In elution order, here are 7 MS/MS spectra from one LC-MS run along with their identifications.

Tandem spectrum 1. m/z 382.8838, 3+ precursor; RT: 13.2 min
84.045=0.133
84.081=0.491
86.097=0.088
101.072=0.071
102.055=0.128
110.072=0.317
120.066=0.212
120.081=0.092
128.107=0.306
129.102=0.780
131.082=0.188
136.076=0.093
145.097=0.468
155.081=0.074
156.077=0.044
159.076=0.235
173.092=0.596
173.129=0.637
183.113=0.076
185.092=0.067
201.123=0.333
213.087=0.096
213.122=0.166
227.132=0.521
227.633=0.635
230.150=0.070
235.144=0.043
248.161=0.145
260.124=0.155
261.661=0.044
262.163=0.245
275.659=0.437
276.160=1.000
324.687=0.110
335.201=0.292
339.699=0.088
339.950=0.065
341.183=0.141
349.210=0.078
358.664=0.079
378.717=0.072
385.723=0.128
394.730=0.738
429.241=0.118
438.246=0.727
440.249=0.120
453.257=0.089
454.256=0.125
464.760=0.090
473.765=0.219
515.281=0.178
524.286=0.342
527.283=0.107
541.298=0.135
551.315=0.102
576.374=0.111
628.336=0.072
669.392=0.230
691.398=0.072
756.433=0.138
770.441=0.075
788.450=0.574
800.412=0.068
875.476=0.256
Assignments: y1 at 120.07, y2 at 248.16, y3 at 349.21, y5 at 576.37, y6 at 691.40, y7 at 788.45, y7++ at 394.73, y8 at 875.48, y8++ at 438.25, y9++ at 473.77, y10++ at 524.29, b2 at 201.12, y1-H2O at 102.06, y2-H2O at 230.15, y7-H2O at 770.44, y7-H2O++ at 385.72, y8-H2O++ at 429.24, y9-H2O++ at 464.76, y10-H2O++ at 515.28, b2-H2O at 183.11, b4-H2O at 341.18, a2 at 173.13, int(TAS) at 260.12, int(PDKV) at 440.25, int(PDKVT) at 541.30, int(PDKVTK) at 669.39, imm. K-NH3 at 84.08
Ranking:
1) VTASPDKVTKT, confident, 99%

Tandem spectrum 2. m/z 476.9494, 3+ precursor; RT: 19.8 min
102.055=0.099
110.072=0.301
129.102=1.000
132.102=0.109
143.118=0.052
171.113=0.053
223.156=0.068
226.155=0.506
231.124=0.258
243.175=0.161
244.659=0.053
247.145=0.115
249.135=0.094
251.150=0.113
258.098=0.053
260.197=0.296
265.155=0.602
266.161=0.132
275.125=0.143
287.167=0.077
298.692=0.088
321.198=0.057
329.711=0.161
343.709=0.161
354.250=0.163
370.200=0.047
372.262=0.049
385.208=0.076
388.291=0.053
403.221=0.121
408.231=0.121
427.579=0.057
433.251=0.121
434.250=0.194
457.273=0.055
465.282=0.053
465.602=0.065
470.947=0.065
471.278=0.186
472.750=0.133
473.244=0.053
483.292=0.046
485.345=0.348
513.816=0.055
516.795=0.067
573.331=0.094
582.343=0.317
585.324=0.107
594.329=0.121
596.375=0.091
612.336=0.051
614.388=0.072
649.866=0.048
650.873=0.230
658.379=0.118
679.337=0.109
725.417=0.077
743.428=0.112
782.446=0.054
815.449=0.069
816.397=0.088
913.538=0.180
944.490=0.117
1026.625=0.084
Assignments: y1 at 132.10, y2 at 260.20, y3 at 388.29, y4 at 485.35, y4++ at 243.18, y5 at 614.39, y6 at 743.43, y8 at 913.54, y8++ at 457.27, y9 at 1026.63, y9++ at 513.82, y10++ at 582.34, y11++ at 650.87, y11+++ at 434.25, b2 at 266.16, b3 at 403.22, b5 at 573.33, b5++ at 287.17, b6++ at 343.71, b7 at 815.45, b7++ at 408.23, b8 at 944.49, b8++ at 472.75, b10++ at 585.32, y5-H2O at 596.38, y5-H2O++ at 298.69, y6-H2O at 725.42, b2-NH3 at 249.14, b3-H2O at 385.21, prec-H2O+++ at 470.95, prec-NH3+++ at 471.28, int(LG-CO) at 143.12, int(LG) at 171.11, int(HL-CO) at 223.16, int(PK) at 226.16, int(HL) at 251.15, int(HH) at 275.13, int(PKK) at 354.25, int(EPKK) at 483.29, imm. E at 102.06, imm. H at 110.07
Ranking:
1) KHHLGLEEPKKL, confident, 99%

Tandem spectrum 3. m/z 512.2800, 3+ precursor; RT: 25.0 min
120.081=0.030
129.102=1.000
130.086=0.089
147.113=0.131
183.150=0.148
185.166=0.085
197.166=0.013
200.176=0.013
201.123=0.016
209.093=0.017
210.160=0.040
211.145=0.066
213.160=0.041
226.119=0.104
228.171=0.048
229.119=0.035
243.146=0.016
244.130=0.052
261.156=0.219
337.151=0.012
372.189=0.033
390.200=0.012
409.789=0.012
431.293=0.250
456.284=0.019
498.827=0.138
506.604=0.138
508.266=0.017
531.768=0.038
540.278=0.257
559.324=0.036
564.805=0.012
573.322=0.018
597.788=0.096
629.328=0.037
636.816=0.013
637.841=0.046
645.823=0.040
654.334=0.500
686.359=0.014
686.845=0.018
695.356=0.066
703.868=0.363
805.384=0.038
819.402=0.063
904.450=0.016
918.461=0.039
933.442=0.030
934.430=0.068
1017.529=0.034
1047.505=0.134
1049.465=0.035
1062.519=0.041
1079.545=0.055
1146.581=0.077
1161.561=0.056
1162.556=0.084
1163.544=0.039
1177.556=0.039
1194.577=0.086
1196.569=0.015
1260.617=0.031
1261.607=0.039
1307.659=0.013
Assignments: y1 at 147.11, y2 at 261.16, y3 at 390.20, y9 at 1079.55, y9++ at 540.28, y10 at 1194.58, y10++ at 597.79, y11 at 1307.66, y11++ at 654.33, y12++ at 703.87, b2 at 228.17, b4 at 456.28, b10++ at 573.32, b11++ at 637.84, y1-H2O at 129.10, y1-NH3 at 130.09, y2-H2O at 243.15, y2-NH3 at 244.13, y3-H2O at 372.19, y7-NH3 at 918.46, y9-NH3 at 1062.52, y9-NH3++ at 531.77, y10-NH3 at 1177.56, y11-NH3++ at 645.82, y12-NH3++ at 695.36, b2-H2O at 210.16, b2-NH3 at 211.15, b9-NH3++ at 508.27, b10-NH3++ at 564.81, b11-NH3++ at 629.33, a2 at 200.18, prec-NH3+++ at 506.60, int(VL-CO) at 185.17, int(LD-CO) at 201.12, int(VL) at 213.16, int(LD) at 229.12, imm. F at 120.08
Ranking:
1) KVLDSGFREIENK, confident, 99%

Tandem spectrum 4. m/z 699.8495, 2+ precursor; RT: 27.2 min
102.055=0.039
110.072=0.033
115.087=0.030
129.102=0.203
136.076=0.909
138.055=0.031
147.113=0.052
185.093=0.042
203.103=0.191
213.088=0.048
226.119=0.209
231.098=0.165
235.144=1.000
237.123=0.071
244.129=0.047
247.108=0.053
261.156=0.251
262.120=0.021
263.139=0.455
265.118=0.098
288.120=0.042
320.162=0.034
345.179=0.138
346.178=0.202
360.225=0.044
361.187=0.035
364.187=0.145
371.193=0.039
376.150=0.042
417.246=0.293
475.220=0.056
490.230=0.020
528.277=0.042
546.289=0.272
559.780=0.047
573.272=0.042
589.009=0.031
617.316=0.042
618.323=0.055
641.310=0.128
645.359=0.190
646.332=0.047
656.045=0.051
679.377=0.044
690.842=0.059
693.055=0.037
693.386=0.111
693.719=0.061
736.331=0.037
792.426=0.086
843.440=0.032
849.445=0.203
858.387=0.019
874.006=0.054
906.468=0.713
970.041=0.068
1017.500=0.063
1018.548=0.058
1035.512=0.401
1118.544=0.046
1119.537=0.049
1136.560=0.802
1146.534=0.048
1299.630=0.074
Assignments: y1 at 147.11, y2 at 261.16, y3 at 360.23, y4 at 417.25, y5 at 546.29, y6 at 645.36, y7 at 792.43, y8 at 849.45, y9 at 906.47, y10 at 1035.51, y11 at 1136.56, y12 at 1299.63, b2 at 263.14, b3 at 364.19, y1-H2O at 129.10, y2-NH3 at 244.13, y5-H2O at 528.28, y10-H2O at 1017.50, y11-H2O at 1118.54, y11-NH3 at 1119.54, y11-H2O++ at 559.78, y12-H2O++ at 641.31, b3-H2O at 346.18, b4-H2O at 475.22, b7-H2O at 736.33, a2 at 235.14, prec-H2O++ at 690.84, int(TE-CO) at 203.10, int(TE-H2O) at 213.09, int(TE) at 231.10, int(YT-CO) at 237.12, int(YT-H2O) at 247.11, int(GGF) at 262.12, int(YT) at 265.12, int(TEG) at 288.12, int(GGFV) at 361.19, imm. E at 102.06, imm. Y at 136.08
Ranking:
1) VYTEGGFVEGVNK, confident, 99%

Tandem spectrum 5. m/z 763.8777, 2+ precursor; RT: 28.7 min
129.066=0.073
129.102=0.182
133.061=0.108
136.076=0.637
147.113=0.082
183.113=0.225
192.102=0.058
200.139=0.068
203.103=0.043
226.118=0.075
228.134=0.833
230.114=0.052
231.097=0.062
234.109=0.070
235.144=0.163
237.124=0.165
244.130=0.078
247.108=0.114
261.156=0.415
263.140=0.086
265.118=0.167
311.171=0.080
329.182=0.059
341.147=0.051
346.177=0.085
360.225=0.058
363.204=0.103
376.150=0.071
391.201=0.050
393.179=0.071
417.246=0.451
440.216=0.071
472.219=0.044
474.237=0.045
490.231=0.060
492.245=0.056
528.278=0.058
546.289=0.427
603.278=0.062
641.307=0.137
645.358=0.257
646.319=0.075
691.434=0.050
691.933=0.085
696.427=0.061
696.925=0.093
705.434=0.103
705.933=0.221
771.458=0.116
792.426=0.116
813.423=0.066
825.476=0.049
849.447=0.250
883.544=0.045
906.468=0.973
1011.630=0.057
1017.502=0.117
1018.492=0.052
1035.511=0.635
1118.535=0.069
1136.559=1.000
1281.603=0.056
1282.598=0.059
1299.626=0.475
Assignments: y1 at 147.11, y2 at 261.16, y3 at 360.23, y4 at 417.25, y5 at 546.29, y6 at 645.36, y7 at 792.43, y8 at 849.45, y9 at 906.47, y10 at 1035.51, y11 at 1136.56, y12 at 1299.63, b2 at 129.07, b3 at 228.13, b4 at 391.20, b5 at 492.25, y1-H2O at 129.10, y2-NH3 at 244.13, y5-H2O at 528.28, y10-H2O at 1017.50, y10-NH3 at 1018.49, y12-H2O at 1281.60, y12-NH3 at 1282.60, y12-H2O++ at 641.31, b5-H2O at 474.24, b6-H2O at 603.28, a3 at 200.14, a4 at 363.20, int(TE-CO) at 203.10, int(TE) at 231.10, int(VY-CO) at 235.14, int(YT-CO) at 237.12, int(YT-H2O) at 247.11, int(VY) at 263.14, int(YT) at 265.12, imm. Y at 136.08
Ranking:
1) GAVYTEGGFVEGVNK, confident, 99%

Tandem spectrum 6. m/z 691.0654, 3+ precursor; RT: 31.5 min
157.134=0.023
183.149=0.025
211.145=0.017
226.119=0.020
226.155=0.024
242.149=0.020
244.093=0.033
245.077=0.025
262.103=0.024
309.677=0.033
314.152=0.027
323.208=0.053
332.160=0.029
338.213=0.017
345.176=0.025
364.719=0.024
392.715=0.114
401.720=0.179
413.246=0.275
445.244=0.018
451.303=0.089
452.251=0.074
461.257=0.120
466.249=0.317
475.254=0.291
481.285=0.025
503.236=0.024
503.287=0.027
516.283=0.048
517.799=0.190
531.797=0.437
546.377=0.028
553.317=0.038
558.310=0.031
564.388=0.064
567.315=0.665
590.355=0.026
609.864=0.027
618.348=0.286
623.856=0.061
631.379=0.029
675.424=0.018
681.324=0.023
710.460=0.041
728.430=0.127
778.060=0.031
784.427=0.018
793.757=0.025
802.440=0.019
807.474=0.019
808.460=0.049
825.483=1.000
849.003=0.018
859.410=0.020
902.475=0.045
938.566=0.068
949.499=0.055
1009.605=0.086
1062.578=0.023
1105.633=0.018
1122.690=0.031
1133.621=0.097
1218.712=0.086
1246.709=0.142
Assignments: y2 at 262.10, y4 at 503.29, y5 at 631.38, y6 at 728.43, y6++ at 364.72, y7 at 825.48, y7++ at 413.25, y8 at 938.57, y9 at 1009.61, y10 at 1122.69, b4 at 481.29, b5 at 618.35, b5++ at 309.68, b7 at 802.44, b7++ at 401.72, b8 at 949.50, b8++ at 475.25, b9 at 1062.58, b9++ at 531.80, b10 at 1133.62, b10++ at 567.32, b11 at 1246.71, b11++ at 623.86, b15++ at 849.00, y2-H2O at 244.09, y2-NH3 at 245.08, y7-H2O at 807.47, y7-NH3 at 808.46, b7-H2O at 784.43, b7-H2O++ at 392.72, b8-H2O++ at 466.25, b10-H2O++ at 558.31, a5 at 590.36, a10 at 1105.63, a11 at 1218.71, int(IP-CO) at 183.15, int(IP) at 211.15, int(PK) at 226.16, int(IQ) at 242.15, int(PSF-H2O) at 314.15, int(PPK) at 323.21, int(PSF) at 332.16, int(PSFI) at 445.24, int(PPKK) at 451.30, int(PSFIA) at 516.28, int(PPKKI) at 564.39
Ranking:
1) RPNLHPSFIAIPPKKIQD, confident, 99%

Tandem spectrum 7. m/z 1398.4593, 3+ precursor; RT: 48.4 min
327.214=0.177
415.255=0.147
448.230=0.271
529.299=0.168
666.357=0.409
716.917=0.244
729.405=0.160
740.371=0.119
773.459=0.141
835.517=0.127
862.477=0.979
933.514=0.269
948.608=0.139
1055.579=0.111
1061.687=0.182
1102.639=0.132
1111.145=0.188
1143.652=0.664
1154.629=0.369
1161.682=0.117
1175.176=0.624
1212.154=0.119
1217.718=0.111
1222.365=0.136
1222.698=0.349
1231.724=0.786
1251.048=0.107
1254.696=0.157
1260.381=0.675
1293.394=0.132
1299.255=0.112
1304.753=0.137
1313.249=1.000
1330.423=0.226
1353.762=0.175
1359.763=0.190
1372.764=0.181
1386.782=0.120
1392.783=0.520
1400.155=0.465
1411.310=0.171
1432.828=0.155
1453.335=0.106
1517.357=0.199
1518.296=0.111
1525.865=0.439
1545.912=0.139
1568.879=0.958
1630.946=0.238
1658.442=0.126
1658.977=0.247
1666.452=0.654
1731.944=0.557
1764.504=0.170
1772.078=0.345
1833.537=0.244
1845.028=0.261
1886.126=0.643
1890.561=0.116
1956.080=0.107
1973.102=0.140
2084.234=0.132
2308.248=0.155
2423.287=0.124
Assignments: y4 at 415.26, y5 at 529.30, y6 at 666.36, y8 at 862.48, y9 at 933.51, y11 at 1143.65, y13 at 1372.76, y15 at 1568.88, y16 at 1731.94, y17 at 1845.03, y18 at 1973.10, y19++ at 1055.58, y21 at 2308.25, y21++ at 1154.63, b3 at 327.21, b8 at 835.52, b9 at 948.61, b10 at 1061.69, b13 at 1432.83, b13++ at 716.92, b14 at 1545.91, b14++ at 773.46, b16 at 1772.08, b17 at 1886.13, b19 at 2084.23, b20++ at 1111.15, b21++ at 1175.18, b22++ at 1231.72, b23++ at 1313.25, b25++ at 1411.31, b27++ at 1525.87, b29++ at 1630.95, b30++ at 1666.45, b32++ at 1764.50, y12-NH3 at 1254.70, b20-NH3++ at 1102.64, b27-NH3++ at 1517.36, prec-NH3+++ at 1392.78, int(PVHN) at 448.23, int(PTHQIY) at 740.37
Ranking:
1) RAVPVQALLLNQELLLNPTHQIYPVTQPLAPVHNPISV, confident, 99%

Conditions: The sample is from Homo sapiens. Sample details: material: breast milk. Fragment ions were generated by HCD.